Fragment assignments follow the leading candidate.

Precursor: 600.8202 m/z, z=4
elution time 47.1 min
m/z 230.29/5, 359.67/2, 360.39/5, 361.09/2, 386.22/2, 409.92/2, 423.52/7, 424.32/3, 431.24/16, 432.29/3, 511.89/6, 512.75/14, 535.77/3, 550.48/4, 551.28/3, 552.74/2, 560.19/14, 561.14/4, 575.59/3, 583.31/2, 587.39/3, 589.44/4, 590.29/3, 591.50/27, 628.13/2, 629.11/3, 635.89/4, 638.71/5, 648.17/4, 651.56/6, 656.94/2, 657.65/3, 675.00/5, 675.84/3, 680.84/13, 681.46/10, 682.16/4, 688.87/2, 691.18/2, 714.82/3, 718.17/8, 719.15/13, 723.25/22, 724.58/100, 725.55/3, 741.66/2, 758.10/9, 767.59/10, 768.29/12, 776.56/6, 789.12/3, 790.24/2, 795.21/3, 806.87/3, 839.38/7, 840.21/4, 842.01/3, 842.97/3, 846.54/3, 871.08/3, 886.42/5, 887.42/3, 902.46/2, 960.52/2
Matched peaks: b2 (230.29), b3 (361.09), y4 (431.24), y4+i (432.29), y5 (560.19), y5+i (561.14), y18(3+) (680.84), y6 (723.25), y19(3+) (724.58), b14(2+) (758.10), y14(2+) (842.01), y7 (886.42), y7+i (887.42), b9 (902.46)
Sequence: TKMSAAQALKKGWLYYEAGQR
Confidence: high, 99%
Other contenders: -
Modified residues: none
Calculated mass: 2399.2420 Da
Precursor error: +4.0 ppm
Intensity explained: 45%
Bonds covered: 8 of 20
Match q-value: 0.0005
Protein match: Plectin (PLEC, Q15149)
Protein positions: 4503-4523
Taxon: Homo sapiens
Neutral mass: 2399.252 Da

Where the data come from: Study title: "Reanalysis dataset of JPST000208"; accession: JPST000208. organism=Homo sapiens. Recorded for this sample: material: cultured cells; health: colorectal cancer; mixed cell lines: SW480 (non-metastatic) and SW620 (metastatic). Proteolysis was carried out with trypsin. Data were collected on LTQ Orbitrap Velos. Fragment masses are of low resolution, good to about 0.5 m/z.